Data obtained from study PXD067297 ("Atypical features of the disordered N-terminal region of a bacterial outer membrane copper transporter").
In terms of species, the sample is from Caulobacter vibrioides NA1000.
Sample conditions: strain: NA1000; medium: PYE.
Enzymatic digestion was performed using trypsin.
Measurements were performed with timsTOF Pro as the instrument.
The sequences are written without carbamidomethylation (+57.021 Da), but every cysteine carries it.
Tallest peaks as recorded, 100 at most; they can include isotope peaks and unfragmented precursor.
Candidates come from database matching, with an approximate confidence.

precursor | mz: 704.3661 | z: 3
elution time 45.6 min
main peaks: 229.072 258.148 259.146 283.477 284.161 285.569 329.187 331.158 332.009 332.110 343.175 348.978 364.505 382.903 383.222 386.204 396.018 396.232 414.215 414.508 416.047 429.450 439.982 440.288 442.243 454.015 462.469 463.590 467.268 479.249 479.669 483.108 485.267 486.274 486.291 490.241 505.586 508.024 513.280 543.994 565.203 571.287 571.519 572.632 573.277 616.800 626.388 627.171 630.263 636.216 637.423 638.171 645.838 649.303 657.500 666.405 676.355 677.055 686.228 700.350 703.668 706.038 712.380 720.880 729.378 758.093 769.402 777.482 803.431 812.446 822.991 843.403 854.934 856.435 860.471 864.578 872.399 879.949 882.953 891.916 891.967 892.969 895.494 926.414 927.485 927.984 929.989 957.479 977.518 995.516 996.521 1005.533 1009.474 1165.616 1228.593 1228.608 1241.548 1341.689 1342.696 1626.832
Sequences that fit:
1. TGVAGVWVIGDVTSGPM(ox)LAHK (prob. 0.99)
Mods: oxidation on M17
Calculated mass: 2110.0881 Da
Source protein: Dihydrolipoyl dehydrogenase (CCNA_00346, A0A0H3C3C8)
Position in protein: 303-323
Protein's organism: Caulobacter vibrioides
Neutral mass: 2110.076 Da
Order not fixed by the main ion series: G2-V3, G10-V12, P16-K21
Fragment annotation: {"712.380": "y6", "769.402": "y7", "856.435": "y8", "957.479": "y9", "479.249": "y9 2+", "1228.593": "y12", "1341.689": "y13", "720.880": "y14 2+", "1626.832": "y15", "891.967": "y17 2+", "927.485": "y18 2+", "1005.533": "y20 2+", "258.148": "b3", "329.187": "b4", "386.204": "b5", "485.267": "b6", "854.934": "y16-NH3 2+", "882.953": "y17-H2O 2+", "996.521": "y20-H2O 2+", "467.268": "b6-H2O", "343.175": "int(GVW)", "414.215": "int(AGVW)", "442.243": "int(GVWV)", "486.274": "b6 M+1", "927.984": "y18 2+ M+1", "1342.696": "y13 M+1"}